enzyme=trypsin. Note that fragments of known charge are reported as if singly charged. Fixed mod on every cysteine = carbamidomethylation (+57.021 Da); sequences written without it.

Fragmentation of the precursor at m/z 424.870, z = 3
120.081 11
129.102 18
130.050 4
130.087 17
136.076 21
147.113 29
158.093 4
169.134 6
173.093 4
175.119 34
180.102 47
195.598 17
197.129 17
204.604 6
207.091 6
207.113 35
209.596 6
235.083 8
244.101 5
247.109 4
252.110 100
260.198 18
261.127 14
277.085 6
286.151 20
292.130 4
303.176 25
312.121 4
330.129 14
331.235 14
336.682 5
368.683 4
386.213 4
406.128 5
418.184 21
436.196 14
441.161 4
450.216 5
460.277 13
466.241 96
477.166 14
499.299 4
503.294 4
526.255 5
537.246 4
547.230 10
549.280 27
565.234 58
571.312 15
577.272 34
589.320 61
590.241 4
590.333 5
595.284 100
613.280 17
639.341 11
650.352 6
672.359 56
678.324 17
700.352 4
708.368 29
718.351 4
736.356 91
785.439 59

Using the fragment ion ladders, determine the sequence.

Given a precursor m/z of 424.870 and a charge of 3+, the neutral mass equals 1271.588 Da.

y series | from C-terminus | start H2O + H+ (19.018):
y1 175.119: +156.101 = R
y2 303.176: +128.057 = Q
y3 466.241: +163.065 = Y
y4 595.284: +129.043 = E
y5 708.368: +113.084 = L/I
From the final y ion to the full peptide (MH+): 564.23 = a gap, left open

b series, N-terminal end first, starting from the mass of a proton (1.007):
b2 252.110: +251.103 = a gap that could be H + N
b4 436.196: +184.086 = a gap that could be P + S
b5 565.234: +129.038 = E
b6 678.324: +113.090 = L/I

From these steps alone: <251.103><184.086>ELEYQR. Mass does not tell L from I, so L stands for either.

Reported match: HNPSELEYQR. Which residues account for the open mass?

HN accounts for the 251.103 gap (calc. 251.102).
PS accounts for the 184.086 gap (calc. 184.085).
Total: 1271.589 Da calculated, 1271.588 Da from the precursor.

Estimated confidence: 0.99
Assignments: b2 (252.11), y4 (595.28), y3 (466.24), b5 (565.23), y4-18 (577.27), y1 (175.12), y5 (708.37), y2 (303.18), imm(Y) (136.08), b4-18 (418.18), y2-17 (286.15), b6 (678.32), b4 (436.20), b5-18 (547.23), b2-17 (235.08), b4-18^2 (209.60), YQ internal (292.13), y1-17 (158.09)